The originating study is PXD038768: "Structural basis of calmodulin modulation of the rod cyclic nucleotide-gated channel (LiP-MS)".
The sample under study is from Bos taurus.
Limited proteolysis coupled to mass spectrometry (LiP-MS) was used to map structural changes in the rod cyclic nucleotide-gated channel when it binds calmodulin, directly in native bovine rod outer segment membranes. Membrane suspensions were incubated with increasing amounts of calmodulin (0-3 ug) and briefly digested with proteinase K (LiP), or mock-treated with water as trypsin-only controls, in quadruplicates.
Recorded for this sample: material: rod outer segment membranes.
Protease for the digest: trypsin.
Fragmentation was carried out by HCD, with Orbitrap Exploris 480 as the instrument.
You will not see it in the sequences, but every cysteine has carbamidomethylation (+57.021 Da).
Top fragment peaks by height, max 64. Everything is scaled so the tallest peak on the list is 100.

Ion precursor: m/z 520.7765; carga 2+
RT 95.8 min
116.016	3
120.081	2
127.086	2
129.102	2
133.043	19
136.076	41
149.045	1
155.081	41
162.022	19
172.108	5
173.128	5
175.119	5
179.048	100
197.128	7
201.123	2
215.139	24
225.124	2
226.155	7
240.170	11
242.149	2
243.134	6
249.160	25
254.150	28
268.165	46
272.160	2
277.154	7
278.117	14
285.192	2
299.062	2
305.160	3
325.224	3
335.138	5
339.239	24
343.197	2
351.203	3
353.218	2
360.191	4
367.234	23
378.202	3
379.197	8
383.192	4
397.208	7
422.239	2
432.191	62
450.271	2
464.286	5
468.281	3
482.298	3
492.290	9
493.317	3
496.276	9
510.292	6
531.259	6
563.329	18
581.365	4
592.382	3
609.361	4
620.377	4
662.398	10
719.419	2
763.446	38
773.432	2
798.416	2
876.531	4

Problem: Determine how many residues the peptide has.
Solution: 10 residues in total.

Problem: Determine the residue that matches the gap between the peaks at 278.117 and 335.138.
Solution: Observed difference: 57.021. Matching residue: glycine (G). Residue mass: 57.021.

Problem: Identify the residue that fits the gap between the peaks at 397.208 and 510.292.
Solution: Subtraction gives 113.084, which matches the residue mass of leucine or isoleucine (L/I) (113.084).

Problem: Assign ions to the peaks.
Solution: 179.05 -> y1 +C, 278.12 -> y2 +V, 335.14 -> y3 +G, 432.19 -> y4 +P, 531.26 -> y5 +V, 798.42 -> y8 +PGL, 243.13 -> b2 +EL, 397.21 -> b4 +PG, 510.29 -> b5 +L, 609.36 -> b6 +V, 225.12 -> b2-H2O, 379.20 -> b4-H2O, 215.14 -> a2, 482.30 -> a5, 581.37 -> a6, 127.09 -> internal-PG-CO, 155.08 -> internal-PG, 197.13 -> internal-VP, 254.15 -> internal-VPG, 268.17 -> internal-LPG, 353.22 -> internal-VPGV, 367.23 -> internal-PGLV, 464.29 -> internal-PGLVP, 133.04 -> Imm-C(cam)

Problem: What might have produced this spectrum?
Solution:
#1 ELPGLVPGVC | 99%

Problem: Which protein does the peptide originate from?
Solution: Retinal-specific phospholipid-transporting ATPase ABCA4 (ABCA4, F1MWM0), residues 921 to 930.

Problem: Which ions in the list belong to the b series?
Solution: b2, b4, b5 and b6.